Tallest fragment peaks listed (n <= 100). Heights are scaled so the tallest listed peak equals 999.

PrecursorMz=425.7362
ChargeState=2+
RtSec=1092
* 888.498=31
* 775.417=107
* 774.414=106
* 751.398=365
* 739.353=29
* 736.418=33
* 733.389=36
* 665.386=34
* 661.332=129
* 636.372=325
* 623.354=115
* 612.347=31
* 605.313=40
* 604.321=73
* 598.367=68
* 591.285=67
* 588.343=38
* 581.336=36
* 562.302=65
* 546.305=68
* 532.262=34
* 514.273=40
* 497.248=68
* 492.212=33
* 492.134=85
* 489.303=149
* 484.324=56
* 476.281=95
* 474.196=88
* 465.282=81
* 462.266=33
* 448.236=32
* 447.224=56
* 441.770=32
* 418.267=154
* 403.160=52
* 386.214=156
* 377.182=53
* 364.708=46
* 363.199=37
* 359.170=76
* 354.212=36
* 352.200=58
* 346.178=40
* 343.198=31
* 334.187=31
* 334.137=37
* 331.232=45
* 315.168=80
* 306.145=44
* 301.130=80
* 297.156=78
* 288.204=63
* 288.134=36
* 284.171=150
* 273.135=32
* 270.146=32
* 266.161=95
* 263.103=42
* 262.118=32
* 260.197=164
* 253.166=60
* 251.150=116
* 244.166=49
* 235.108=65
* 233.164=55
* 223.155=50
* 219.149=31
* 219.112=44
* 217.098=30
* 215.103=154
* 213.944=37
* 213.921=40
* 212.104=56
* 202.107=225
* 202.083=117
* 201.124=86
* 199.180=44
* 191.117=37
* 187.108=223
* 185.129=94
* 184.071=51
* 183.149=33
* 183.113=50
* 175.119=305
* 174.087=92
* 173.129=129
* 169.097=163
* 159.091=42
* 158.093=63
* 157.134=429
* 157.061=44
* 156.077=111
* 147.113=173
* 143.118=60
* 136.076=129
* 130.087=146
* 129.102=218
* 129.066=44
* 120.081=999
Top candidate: VDFASALK (0.99)
Formula: C39H63N9O12; Calculated mass: 849.4596 Da; Precursor mass error: -2.1 ppm; Intensity explained: 37%; Backbone bonds with an ion: 7 of 7; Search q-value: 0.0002; Protein: Microtubule-actin cross-linking factor 1, isoforms 1/2/3/4 (Macf1, Q9QXZ0); Position in protein: 2665-2672; Species: Mus musculus; Measured neutral mass: 849.458 Da
Annotated peaks:
* 120.081 = imm(F)
* 751.398 = y7
* 636.372 = y6
* 187.108 = a2
* 129.102 = y1-H2O
* 147.113 = y1
* 260.197 = y2
* 215.103 = b2
* 418.267 = y4
* 489.303 = y5
* 130.087 = y1-NH3
* 201.124 = y4-NH3^2
* 377.182 = int(FASA)
* 331.232 = y3
* 306.145 = int(FAS)
* 334.137 = int(DFA)
* 288.134 = int(FAS-H2O)
* 733.389 = y7-H2O
* 343.198 = int(ASAL)

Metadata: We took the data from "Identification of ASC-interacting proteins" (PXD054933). Organism of origin: Mus musculus. Recorded for this sample: material: bone marrow-derived macrophages; genotype: wild type; treatment: LPS plus ATP; dose: LPS 500 ng/mL, ATP 5 mM; extract: anti-ASC immunoprecipitation. enzyme=trypsin. Which instrument and fragmentation? Q Exactive HF and HCD.